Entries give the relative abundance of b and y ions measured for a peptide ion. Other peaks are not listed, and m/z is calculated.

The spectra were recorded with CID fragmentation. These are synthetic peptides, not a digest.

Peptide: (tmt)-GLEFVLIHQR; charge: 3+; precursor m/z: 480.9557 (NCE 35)
175.119 | 40 (y1)
220.622 | 220 (y3^2+)
277.164 | 210 (y4^2+)
303.178 | 260 (y2)
333.706 | 300 (y5^2+)
383.240 | 110 (y6^2+)
400.276 | 20 (b2)
440.236 | 999 (y3)
456.774 | 170 (y7^2+)
529.318 | 300 (b3)
553.320 | 819 (y4)
569.845 | 230 (b8^2+)
633.874 | 120 (b9^2+)
666.405 | 679 (y5)
676.387 | 799 (b4)
765.473 | 60 (y6)
775.455 | 739 (b5)
888.539 | 350 (b6)
1001.623 | 90 (b7)

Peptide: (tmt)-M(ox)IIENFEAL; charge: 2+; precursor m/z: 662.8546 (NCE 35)
203.139 | 222 (y2)
332.182 | 111 (y3)
479.250 | 111 (y4)
490.290 | 111 (b2)
593.293 | 222 (y5)
603.374 | 777 (b3)
722.336 | 333 (y6)
732.416 | 555 (b4)
846.459 | 777 (b5)
993.528 | 555 (b6)
1122.570 | 999 (b7)
1193.607 | 222 (b8)

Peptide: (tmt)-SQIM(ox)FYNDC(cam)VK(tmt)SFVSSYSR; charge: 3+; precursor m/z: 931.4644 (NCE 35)
774.906 | 999 (y11^2+)
889.441 | 200 (y13^2+)
1097.557 | 100 (b14^2+)
1244.582 | 300 (b8)

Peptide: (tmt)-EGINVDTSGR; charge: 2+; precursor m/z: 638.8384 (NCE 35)
359.213 | 100 (b1)
416.234 | 60 (b2)
420.220 | 729 (y4)
529.318 | 100 (b3)
535.247 | 40 (y5)
643.361 | 130 (b4)
742.430 | 120 (b5)
748.358 | 80 (y7)
857.457 | 999 (b6)
861.442 | 30 (y8)
918.464 | 180 (y9)
958.504 | 50 (b7)
1045.536 | 60 (b8)
1102.558 | 40 (b9)

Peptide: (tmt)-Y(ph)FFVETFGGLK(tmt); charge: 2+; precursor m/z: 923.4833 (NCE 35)
375.739 | 30 (y5^2+)
376.276 | 509 (y1)
473.200 | 310 (b1)
489.360 | 130 (y2)
490.784 | 40 (y7^2+)
540.319 | 60 (y8^2+)
546.381 | 220 (y3)
603.403 | 579 (y4)
613.853 | 20 (y9^2+)
620.268 | 230 (b2)
687.387 | 110 (y10^2+)
750.471 | 509 (y5)
767.337 | 519 (b3)
851.519 | 789 (y6)
866.405 | 999 (b4)
980.561 | 759 (y7)
995.448 | 729 (b5)
1079.630 | 539 (y8)
1096.495 | 90 (b6)
1226.698 | 460 (y9)
1243.564 | 90 (b7)
1300.585 | 160 (b8)
1357.607 | 150 (b9)
1373.767 | 340 (y10)
1470.691 | 300 (b10)

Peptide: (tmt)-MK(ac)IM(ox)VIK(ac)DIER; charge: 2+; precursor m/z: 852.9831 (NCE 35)
304.162 | 30 (y2)
361.211 | 240 (b1)
417.246 | 999 (y3)
445.756 | 40 (b5^2+)
457.769 | 40 (y7^2+)
502.298 | 50 (b6^2+)
531.316 | 529 (b2)
532.273 | 320 (y4)
587.350 | 30 (b7^2+)
644.400 | 420 (b3)
672.881 | 50 (y10^2+)
701.406 | 40 (b9^2+)
702.378 | 220 (y5)
765.927 | 20 (b10^2+)
791.436 | 170 (b4)
815.462 | 240 (y6)
890.504 | 220 (b5)
914.531 | 230 (y7)
1003.588 | 250 (b6)
1061.566 | 170 (y8)
1173.694 | 150 (b7)
1174.650 | 290 (y9)
1288.721 | 569 (b8)
1344.755 | 100 (y10)
1401.805 | 40 (b9)
1530.847 | 230 (b10)